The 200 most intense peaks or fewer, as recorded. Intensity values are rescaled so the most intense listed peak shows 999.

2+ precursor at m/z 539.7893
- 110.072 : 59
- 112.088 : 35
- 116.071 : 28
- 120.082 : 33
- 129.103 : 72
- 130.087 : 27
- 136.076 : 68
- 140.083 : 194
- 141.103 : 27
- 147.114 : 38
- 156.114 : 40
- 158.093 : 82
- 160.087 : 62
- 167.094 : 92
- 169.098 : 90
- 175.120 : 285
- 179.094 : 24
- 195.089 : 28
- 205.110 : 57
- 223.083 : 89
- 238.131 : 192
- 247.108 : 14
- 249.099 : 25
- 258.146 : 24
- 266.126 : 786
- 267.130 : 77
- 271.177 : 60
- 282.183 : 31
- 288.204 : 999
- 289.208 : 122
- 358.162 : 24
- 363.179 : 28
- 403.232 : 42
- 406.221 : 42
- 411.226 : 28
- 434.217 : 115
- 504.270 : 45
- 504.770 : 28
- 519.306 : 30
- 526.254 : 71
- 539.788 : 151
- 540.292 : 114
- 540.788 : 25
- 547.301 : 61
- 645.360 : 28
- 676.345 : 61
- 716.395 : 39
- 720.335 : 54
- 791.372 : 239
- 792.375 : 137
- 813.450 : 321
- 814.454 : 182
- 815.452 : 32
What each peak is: y1 175.120, y2 288.204, y3 403.232, y5 645.360, y6 716.395, y7 813.450, y8 2+ 504.270, b2 266.126, b3 363.179, b4 434.217, b5 547.301, b6 676.345, b7 791.372, y1-NH3 158.093, y2-NH3 271.177, a2 238.131, a4 406.221, a5 519.306, parent 2+ 539.788, int. PA-CO 141.103, int. PA 169.098, int. PAL 282.183, int. LED 358.162, int. PALE 411.226, int. PALED 526.254, imm(H) 110.072, imm(R-NH3) 112.088, b2 13C 267.130, y2 13C 289.208, y8 2+ 13C 504.770, parent 2+ 13C 540.292, b7 13C 792.375, y7 13C 814.454, y7 13C2 815.452
Candidate: AH[Carbamidomethyl]PALEDLR, moderate or [Carbamidomethyl]-AHPALEDLR, very low
Localization is not certain.

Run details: The analysed material came from Equus caballus. The digestion used trypsin. Analysis was carried out on Q Exactive.